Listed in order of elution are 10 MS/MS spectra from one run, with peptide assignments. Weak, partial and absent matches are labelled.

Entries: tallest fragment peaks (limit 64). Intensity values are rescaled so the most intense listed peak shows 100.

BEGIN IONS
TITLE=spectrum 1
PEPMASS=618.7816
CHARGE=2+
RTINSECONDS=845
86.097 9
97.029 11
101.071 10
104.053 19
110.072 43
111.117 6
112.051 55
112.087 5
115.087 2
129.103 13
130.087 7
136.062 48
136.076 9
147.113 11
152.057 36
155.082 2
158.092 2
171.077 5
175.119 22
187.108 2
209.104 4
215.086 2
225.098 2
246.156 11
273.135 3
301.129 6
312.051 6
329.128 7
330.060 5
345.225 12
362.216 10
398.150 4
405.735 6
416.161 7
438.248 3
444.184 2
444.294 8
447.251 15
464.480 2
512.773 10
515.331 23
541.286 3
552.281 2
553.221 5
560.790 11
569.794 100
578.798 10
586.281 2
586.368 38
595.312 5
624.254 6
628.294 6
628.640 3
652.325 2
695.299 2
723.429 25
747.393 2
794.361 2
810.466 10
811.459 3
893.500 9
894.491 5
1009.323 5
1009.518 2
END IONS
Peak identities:
* 175.119 = y1 +R
* 246.156 = y2 +A
* 345.225 = y3 +V
* 444.294 = y4 +V
* 515.331 = y5 +A
* 586.368 = y6 +A
* 723.429 = y7 +H
* 362.216 = y7^2
* 810.466 = y8 +S
* 405.735 = y8^2
* 158.092 = y1-NH3
* 893.500 = y9-H3PO4
* 447.251 = y9-H3PO4^2
* 512.773 = y10-H3PO4^2
* 541.286 = y11-H3PO4^2
* 329.128 = b4-H3PO4
* 416.161 = b5-H3PO4
* 553.221 = b6-H3PO4
* 624.254 = b7-H3PO4
* 695.299 = b8-H3PO4
* 794.361 = b9-H3PO4
* 569.794 = precursor-H3PO4^2
* 209.104 = internal-HA
* 225.098 = internal-SH
* 104.053 = M immonium
* 110.072 = H immonium
* 112.087 = R-NH3 immonium
Candidate sequences: {"GGMT[+79.9663]SHAAVVAR": "99%"}

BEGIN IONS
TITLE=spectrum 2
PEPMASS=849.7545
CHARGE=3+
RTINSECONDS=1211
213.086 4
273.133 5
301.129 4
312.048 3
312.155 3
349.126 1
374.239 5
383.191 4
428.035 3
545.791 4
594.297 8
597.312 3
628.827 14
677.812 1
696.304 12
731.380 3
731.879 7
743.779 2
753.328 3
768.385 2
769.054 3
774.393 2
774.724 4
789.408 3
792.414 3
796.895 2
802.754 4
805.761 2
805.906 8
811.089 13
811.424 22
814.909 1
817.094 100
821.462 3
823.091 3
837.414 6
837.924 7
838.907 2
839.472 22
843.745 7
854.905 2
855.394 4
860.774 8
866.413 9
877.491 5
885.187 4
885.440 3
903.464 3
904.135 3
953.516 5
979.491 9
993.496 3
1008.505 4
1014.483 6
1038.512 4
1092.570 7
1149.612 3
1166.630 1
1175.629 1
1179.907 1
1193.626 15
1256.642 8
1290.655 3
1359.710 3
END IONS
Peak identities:
* 374.239 = y4
* 839.472 = y8
* 953.516 = y9 +N
* 545.791 = y10^2 +H
* 677.812 = y12^2 +PS[+79.9663]
* 774.724 = y21^3
* 696.304 = b7
* 753.328 = b8 +G
* 866.413 = b9 +L
* 979.491 = b10 +L
* 1092.570 = b11 +L
* 1193.626 = b12 +T
* 597.312 = b12^2
* 854.905 = b16^2
* 821.462 = y8-H2O
* 1256.642 = y12-H3PO4
* 628.827 = y12-H3PO4^2
* 877.491 = y17-H3PO4^2
* 1175.629 = b12-H2O
* 1359.710 = b14-H3PO4
* 805.906 = b16-H3PO4^2
* 1038.512 = b20-H3PO4^2
* 817.094 = precursor-H3PO4^3
* 843.745 = precursor-H2O^3
Candidate sequences: {"[-17.0265]-QGGRQADGLLLTPS[+79.9663]HNPPRDGGIK": "90%"}

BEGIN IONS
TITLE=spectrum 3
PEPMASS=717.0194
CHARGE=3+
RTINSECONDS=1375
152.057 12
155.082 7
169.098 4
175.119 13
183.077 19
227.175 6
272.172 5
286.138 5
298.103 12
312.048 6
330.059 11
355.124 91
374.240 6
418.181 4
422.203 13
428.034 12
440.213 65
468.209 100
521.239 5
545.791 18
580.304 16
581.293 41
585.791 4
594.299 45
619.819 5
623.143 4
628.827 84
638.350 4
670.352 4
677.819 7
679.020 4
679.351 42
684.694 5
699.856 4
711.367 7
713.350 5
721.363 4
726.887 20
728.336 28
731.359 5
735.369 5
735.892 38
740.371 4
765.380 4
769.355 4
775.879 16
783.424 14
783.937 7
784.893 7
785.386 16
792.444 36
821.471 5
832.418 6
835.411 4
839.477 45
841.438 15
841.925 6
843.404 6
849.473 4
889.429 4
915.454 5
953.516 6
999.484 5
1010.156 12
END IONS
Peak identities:
* 374.240 = y4
* 839.477 = y8
* 953.516 = y9 +N
* 545.791 = y10^2 +H
* 677.819 = y12^2 +PS[+79.9663]
* 728.336 = y13^2 +T
* 183.077 = b2 +[-17.0265]-QA
* 298.103 = b3 +D
* 355.124 = b4 +G
* 468.209 = b5 +L
* 581.293 = b6 +L
* 821.471 = y8-H2O
* 580.304 = y11-H3PO4^2
* 628.827 = y12-H3PO4^2
* 679.351 = y13-H3PO4^2
* 735.892 = y14-H3PO4^2
* 775.879 = y14-H2O^2
* 792.444 = y15-H3PO4^2
* 832.418 = y15-H2O^2
* 155.082 = a2
* 440.213 = a5
* 227.175 = internal-LL
* 286.138 = internal-DGL
Candidate sequences: {"[-17.0265]-QADGLLLTPS[+79.9663]HNPPRDGGIK": "99%"}

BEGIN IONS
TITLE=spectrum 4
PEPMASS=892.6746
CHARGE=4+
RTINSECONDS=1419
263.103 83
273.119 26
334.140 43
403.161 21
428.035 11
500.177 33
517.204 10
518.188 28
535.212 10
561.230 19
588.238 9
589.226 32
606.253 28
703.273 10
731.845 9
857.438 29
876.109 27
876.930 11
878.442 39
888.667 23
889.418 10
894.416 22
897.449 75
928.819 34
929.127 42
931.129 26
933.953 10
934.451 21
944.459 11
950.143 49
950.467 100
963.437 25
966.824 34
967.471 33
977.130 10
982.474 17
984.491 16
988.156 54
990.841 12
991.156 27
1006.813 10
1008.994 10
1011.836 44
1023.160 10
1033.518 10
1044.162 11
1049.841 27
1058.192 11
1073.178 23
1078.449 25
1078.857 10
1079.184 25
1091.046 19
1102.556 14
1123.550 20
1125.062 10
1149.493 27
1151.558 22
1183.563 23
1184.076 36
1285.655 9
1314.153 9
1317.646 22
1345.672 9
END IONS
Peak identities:
* 963.437 = y8
* 1078.449 = y9 +D
* 1149.493 = y10 +A
* 933.953 = y17^2
* 1183.563 = y21^2
* 878.442 = y24^3 +PGL
* 1345.672 = y25^2 +G
* 897.449 = y25^3
* 931.129 = y26^3 +T
* 950.143 = y27^3 +G
* 988.156 = y28^3 +N
* 1011.836 = y29^3 +A
* 1049.841 = y30^3 +N
* 1078.857 = y31^3 +S
* 263.103 = b2 +FD
* 334.140 = b3 +A
* 535.212 = b5 +SN
* 606.253 = b6 +A
* 1073.178 = b31^3
* 403.161 = b4-H2O
* 517.204 = b5-H2O
* 518.188 = b5-NH3
* 588.238 = b6-H2O
* 589.226 = b6-NH3
* 703.273 = b7-NH3
* 273.119 = internal-ASN
* 934.451 = y17^2 iso1
* 1079.184 = y31^3 iso1
Candidate sequences: {"FDASNANGTGPGLWDVVGRKPAAHADFNYSTGM[+15.9949]K": "90%"}

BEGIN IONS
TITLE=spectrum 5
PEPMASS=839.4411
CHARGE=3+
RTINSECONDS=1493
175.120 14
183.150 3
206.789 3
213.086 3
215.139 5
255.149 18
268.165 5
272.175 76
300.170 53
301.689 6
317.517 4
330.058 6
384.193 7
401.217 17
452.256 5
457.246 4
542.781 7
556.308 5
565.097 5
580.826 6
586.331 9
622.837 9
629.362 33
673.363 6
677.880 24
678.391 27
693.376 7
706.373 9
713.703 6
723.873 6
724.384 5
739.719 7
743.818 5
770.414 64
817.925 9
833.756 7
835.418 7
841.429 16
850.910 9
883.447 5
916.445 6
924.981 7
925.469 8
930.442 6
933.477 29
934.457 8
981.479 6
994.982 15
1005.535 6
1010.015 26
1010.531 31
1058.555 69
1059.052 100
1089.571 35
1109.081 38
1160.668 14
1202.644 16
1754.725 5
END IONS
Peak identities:
* 175.120 = y1 +R
* 586.331 = y6
* 673.363 = y7 +S
* 770.414 = y8 +P
* 933.477 = y9 +Y
* 1089.571 = y11 +GV
* 1202.644 = y12 +L
* 817.925 = y16^2
* 924.981 = y18^2 +VD
* 1010.015 = y20^2 +GI
* 1058.555 = y21^2 +P
* 1109.081 = y22^2 +T
* 739.719 = y22^3
* 300.170 = b2 +WI
* 401.217 = b3 +T
* 916.445 = y9-NH3
* 1005.535 = b19-H2O^2
* 272.175 = a2
* 833.756 = precursor-NH3^3
* 215.139 = internal-IT
* 268.165 = internal-PGI
* 1059.052 = y21^2 iso1
Candidate sequences: {"WITPGIVDAHSHLGVYPSPGVSAR": "99%"}

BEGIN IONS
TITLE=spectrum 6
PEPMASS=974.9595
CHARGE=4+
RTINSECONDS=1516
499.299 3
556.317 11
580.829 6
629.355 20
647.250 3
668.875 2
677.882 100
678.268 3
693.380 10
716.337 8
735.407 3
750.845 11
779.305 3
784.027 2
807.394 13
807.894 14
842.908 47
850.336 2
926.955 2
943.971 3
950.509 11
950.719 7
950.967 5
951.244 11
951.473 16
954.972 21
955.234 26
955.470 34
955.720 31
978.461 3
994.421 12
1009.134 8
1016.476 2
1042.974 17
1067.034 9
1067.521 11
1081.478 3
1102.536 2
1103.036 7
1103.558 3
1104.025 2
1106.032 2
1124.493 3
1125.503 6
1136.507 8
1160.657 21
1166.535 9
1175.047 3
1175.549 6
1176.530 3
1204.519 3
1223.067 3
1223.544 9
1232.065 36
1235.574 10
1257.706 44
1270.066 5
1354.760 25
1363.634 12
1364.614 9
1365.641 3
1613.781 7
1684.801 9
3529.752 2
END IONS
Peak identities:
* 499.299 = y5
* 556.317 = y6 +G
* 693.380 = y7 +H
* 950.509 = y10 +GTV
* 1160.657 = y12 +PI
* 580.829 = y12^2
* 1257.706 = y13 +P
* 629.355 = y13^2
* 1354.760 = y14 +P
* 677.882 = y14^2
* 716.337 = b6
* 994.421 = b8 +YD
* 1136.507 = b10 +AA
* 1235.574 = b11 +V
* 1363.634 = b12 +Q
* 750.845 = b13^2 +H
* 1613.781 = b14 +L
* 807.394 = b14^2
* 1684.801 = b15 +A
* 842.908 = b15^2
* 926.955 = b17^2 +PA
* 978.461 = b18^2 +C
* 1042.974 = b19^2 +E
* 668.875 = y14-H2O^2
* 807.894 = b14^2 iso1
Candidate sequences: {"AMERLDYDAAVQHLAPACEY[+79.9663]TNPPPIGTVHGPAGVR": "60%", "AMERLDYDAAVQHLAPACEYT[+79.9663]NPPPIGTVHGPAGVR": "40%"}
These differ only in where the modification sits.

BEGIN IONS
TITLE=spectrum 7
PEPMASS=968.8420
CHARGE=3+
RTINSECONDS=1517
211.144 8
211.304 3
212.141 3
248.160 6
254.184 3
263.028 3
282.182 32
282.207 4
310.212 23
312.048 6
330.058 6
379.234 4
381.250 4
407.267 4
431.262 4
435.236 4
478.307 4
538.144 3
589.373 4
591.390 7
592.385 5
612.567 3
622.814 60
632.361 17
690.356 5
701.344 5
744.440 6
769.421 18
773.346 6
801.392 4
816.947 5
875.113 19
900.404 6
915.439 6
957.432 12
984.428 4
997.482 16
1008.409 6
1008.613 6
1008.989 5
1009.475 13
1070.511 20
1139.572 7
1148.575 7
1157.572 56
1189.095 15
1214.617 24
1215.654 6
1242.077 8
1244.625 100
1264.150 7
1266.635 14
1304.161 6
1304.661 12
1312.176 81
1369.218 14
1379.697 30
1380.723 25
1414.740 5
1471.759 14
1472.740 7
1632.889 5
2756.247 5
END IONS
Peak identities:
* 248.160 = y2 +TK
* 632.361 = y6
* 769.421 = y7 +H
* 1244.625 = y11
* 622.814 = y11^2
* 1414.740 = y13 +GI
* 1471.759 = y14 +G
* 1008.989 = y18^2
* 1157.572 = y21^2 +PTV
* 1312.176 = y24^2 +PVL
* 875.113 = y24^3
* 282.182 = b3 +API
* 379.234 = b4 +P
* 478.307 = b5 +V
* 591.390 = b6 +L
* 1379.697 = b26^2
* 1148.575 = y21-H2O^2
* 254.184 = a3
* 211.144 = internal-PI
* 310.212 = internal-IPV
* 407.267 = internal-PIPV
* 435.236 = internal-PTVH
Candidate sequences: {"APIPVLPTVHYNMGGIPTNYHGEVVTK": "90%"}

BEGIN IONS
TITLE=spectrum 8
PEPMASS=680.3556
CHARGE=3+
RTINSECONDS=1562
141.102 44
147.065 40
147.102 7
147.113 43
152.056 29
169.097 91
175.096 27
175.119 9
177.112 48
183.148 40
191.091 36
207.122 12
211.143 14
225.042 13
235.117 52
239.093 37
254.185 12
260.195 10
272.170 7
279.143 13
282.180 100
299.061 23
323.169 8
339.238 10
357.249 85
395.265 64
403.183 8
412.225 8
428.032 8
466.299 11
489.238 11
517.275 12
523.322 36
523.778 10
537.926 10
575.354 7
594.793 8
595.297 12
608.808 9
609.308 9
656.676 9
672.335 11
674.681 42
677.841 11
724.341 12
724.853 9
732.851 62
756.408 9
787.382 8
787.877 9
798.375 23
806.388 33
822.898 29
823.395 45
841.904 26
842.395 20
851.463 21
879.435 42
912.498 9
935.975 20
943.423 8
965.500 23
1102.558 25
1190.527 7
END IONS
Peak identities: none made
Candidate sequences: unassigned

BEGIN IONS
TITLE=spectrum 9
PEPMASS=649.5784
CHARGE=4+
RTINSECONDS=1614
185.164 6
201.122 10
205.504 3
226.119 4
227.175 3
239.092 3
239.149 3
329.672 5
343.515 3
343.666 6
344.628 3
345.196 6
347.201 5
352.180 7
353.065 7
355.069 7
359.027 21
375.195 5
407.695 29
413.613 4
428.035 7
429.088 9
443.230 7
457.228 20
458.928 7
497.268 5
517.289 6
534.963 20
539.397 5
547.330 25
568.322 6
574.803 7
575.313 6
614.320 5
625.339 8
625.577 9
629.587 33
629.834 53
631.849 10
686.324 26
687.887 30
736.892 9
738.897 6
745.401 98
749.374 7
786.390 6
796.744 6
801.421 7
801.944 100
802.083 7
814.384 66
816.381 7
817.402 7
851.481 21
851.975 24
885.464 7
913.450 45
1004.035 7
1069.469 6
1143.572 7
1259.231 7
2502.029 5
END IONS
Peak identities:
* 749.374 = y6
* 375.195 = y6^2
* 517.289 = y8^2 +RK
* 345.196 = y8^3
* 574.803 = y9^2 +D
* 687.887 = y11^2 +LL
* 458.928 = y11^3
* 745.401 = y12^2 +D
* 497.268 = y12^3
* 801.944 = y13^2 +L
* 534.963 = y13^3
* 851.481 = y14^2 +V
* 736.892 = y12-NH3^2
* 457.228 = internal-DLLD
* 851.975 = y14^2 iso1
Candidate sequences: {"LCRPS[+79.9663]EQVLDLLDRKPEQFTK": "70%", "LCRPSEQVLDLLDRKPEQFT[+79.9663]K": "20%"}
These differ only in where the modification sits.

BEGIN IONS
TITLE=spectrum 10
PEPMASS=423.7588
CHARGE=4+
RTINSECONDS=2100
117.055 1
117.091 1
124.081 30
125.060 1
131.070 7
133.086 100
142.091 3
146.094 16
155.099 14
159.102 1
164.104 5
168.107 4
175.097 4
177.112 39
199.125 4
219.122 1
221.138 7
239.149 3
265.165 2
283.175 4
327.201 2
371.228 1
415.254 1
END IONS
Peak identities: none made
Candidate sequences: no peptide assigned

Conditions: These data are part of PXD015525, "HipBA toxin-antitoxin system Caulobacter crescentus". Sample origin: Caulobacter vibrioides NA1000. Experimental condition: strain: NA1000; material: cells; genotype: wild type; time: exponential phase; medium: PYE; extract: SCX fraction, IMAC phosphopeptide enrichment. Proteins were digested with trypsin. MS2 spectra: HCD, acquired on Q Exactive.